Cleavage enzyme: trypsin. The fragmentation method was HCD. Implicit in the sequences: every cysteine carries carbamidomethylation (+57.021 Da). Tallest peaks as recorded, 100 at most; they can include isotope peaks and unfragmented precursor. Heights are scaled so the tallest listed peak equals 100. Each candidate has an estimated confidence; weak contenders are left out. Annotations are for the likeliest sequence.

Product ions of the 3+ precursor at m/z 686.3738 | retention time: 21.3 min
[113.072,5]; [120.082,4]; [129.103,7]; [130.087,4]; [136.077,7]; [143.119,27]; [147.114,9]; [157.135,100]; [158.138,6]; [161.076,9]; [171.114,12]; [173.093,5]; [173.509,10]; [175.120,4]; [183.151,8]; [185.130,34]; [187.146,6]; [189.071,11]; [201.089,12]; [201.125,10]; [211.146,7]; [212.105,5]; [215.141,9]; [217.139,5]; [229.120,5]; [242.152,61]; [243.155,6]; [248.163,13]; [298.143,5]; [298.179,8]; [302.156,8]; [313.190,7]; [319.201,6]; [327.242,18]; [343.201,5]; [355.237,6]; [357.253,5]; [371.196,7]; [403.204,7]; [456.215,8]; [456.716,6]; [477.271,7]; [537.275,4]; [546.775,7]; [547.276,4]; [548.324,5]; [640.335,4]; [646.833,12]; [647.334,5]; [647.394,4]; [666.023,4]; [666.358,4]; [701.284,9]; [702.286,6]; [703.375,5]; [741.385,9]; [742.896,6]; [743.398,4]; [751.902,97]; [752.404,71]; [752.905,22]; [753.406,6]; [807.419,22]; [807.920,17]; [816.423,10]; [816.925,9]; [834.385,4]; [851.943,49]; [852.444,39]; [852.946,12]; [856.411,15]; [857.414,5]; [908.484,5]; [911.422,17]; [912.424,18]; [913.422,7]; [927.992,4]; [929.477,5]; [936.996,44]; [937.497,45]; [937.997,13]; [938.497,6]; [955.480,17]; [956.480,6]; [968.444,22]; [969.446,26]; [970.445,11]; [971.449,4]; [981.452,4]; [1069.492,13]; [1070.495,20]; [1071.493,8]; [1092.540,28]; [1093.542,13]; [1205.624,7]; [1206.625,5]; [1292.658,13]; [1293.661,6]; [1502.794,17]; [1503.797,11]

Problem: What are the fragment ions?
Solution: 157.14 [a2], 751.90 [y14 2+], 752.40 [y14 2+ 13C], 242.15 [b3], 851.94 [y16 2+], 937.50 [y18 2+ 13C], 937.00 [y18 2+], 852.44 [y16 2+ 13C], 185.13 [b2], 1092.54 [y10], 143.12 [int IG-CO], 807.42 [y15-H2O 2+], 752.91 [y14 2+ 13C2], 327.24 [a4], 955.48 [y9], 807.92 [y15-H2O 2+ 13C], 1502.79 [y14], 856.41 [y8], 1292.66 [y12], 1093.54 [y10 13C], 248.16 [y2], 938.00 [y18 2+ 13C2], 201.09 [int AE], 171.11 [int IG], 646.83 [y12 2+], 852.95 [y16 2+ 13C2], 1503.80 [y14 13C], 816.42 [y15 2+], 201.13 [int LS], 816.93 [y15 2+ 13C], 147.11 [y1], 741.39 [y7], 298.18 [int PLS], 183.15 [int PL-CO], 1205.62 [y11], 371.20 [y7 2+], 546.78 [y10 2+], 211.15 [int PL], 136.08 [Imm-Y], 477.27 [y5], 129.10 [y1-H2O], 1293.66 [y12 13C], 742.90 [y14-H2O 2+], 956.48 [y9 13C], 158.14 [a2 13C], 243.16 [b3 13C], 753.41 [y14 2+ 13C3], 319.20 [y3], 355.24 [b4], 938.50 [y18 2+ 13C3], 857.41 [y8 13C], 908.48 [y17 2+], 173.09 [int TA], 548.32 [int PLSLH], 647.33 [y12 2+ 13C], 298.14 [int AEP], 1206.63 [y11 13C], 703.38 [y13 2+], 927.99 [y18-H2O 2+], 647.39 [int PLSLHV], 130.09 [y1-NH3], 743.40 [y14-H2O 2+ 13C], 547.28 [y10 2+ 13C], 640.34 [y6]

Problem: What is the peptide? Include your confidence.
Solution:
* AIGIAEPLSLHVDTYGTATK [0.99]

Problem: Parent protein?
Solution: S-adenosylmethionine synthase 2 (SAM2, P19358), residues 310 to 329 (other genes whose proteins hold it: 1).